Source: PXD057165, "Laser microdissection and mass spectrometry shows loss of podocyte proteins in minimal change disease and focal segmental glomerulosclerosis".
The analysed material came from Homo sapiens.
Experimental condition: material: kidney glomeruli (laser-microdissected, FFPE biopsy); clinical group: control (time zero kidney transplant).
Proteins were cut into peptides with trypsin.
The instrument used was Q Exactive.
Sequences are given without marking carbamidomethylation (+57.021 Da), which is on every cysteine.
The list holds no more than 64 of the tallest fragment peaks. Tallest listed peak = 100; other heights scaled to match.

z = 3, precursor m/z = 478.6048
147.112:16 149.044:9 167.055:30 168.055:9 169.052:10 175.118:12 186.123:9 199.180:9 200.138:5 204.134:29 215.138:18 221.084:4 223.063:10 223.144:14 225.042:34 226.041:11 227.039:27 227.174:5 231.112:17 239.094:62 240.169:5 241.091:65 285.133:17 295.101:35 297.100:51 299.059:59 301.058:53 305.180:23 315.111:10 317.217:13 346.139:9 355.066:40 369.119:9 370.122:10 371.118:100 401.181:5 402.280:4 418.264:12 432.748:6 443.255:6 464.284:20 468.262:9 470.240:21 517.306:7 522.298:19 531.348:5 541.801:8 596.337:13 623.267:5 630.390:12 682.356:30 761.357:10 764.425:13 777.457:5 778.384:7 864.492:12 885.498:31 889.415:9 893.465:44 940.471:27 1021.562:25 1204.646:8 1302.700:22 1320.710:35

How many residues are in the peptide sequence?
12 residues long.

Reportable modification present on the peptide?
No modification to report.

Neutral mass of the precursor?
A neutral mass of 1432.793 Da follows from (m/z − 1.00728) × 3.

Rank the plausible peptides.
{"IEGLKEELAYLR": 0.99}

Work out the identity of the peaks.
175.118 y1; 215.138 a2; 522.298 y4; 596.337 y10^2; 764.425 y6; 893.465 y7; 1021.562 y8; 1302.700 y11-H2O; 1320.710 y11